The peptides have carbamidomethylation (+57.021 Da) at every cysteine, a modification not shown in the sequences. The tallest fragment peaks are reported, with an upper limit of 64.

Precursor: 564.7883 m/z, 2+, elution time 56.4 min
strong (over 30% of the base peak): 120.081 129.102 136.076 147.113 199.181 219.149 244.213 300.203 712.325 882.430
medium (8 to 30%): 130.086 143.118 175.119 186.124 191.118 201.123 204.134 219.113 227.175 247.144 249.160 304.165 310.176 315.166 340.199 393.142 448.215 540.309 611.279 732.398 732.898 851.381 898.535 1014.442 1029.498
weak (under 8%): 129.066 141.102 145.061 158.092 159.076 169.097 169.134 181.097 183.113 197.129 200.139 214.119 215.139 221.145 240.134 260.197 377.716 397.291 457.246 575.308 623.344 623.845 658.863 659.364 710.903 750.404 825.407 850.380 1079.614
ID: VFGITYSGER (0.99)
PTMs: none
Molecular formula: C51H77N13O16
Explained intensity: 44%
Cleavages seen: 8 of 9
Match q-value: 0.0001
Observed mass: 1127.562 Da
Peak annotations:
mz,ion
120.08,F immonium
136.08,Y immonium
145.06,int SG
158.09,y1-NH3
175.12,y1
197.13,int IT-H2O
215.14,int IT
219.15,a2
247.14,b2
304.17,b3
448.22,y4
611.28,y5
712.33,y6
825.41,b8
882.43,y8
1029.50,y9

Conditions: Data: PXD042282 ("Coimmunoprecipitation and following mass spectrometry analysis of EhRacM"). Biological source: Entamoeba histolytica HM-1:IMSS. Experimental condition: strain: HM-1:IMSS; material: trophozoites; genotype: empty vector (pEhEx-HA mock); treatment: DSP crosslinking; medium: BIS medium; extract: anti-HA co-immunoprecipitation eluate. The digesting enzyme was trypsin. These spectra were measured on Orbitrap Fusion Lumos.